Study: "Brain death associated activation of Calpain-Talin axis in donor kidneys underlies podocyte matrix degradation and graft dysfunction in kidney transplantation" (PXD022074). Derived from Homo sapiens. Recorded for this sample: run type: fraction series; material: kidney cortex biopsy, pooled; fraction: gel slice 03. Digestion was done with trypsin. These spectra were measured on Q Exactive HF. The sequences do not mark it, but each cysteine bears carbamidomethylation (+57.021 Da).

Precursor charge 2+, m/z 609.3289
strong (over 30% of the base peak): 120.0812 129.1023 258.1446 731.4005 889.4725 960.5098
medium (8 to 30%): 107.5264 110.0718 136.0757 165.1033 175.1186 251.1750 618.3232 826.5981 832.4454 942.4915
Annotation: 175.1186 [y(1) +R] | 618.3232 [y(5)] | 731.4005 [y(6) +I] | 832.4454 [y(7) +T] | 889.4725 [y(8) +G] | 960.5098 [y(9) +A] | 258.1446 [b(3) +SGL] | 942.4915 [y(9)-H2O]
Sequences that fit: {"SGLAGTINLSER": "99%"}
Formula: C50H88N16O19
Theoretical neutral mass: 1216.6412 Da
Error: +1.7 ppm
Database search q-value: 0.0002
Observed mass: 1216.643 Da
Residues the ladder does not order: S1-L3, N8-E11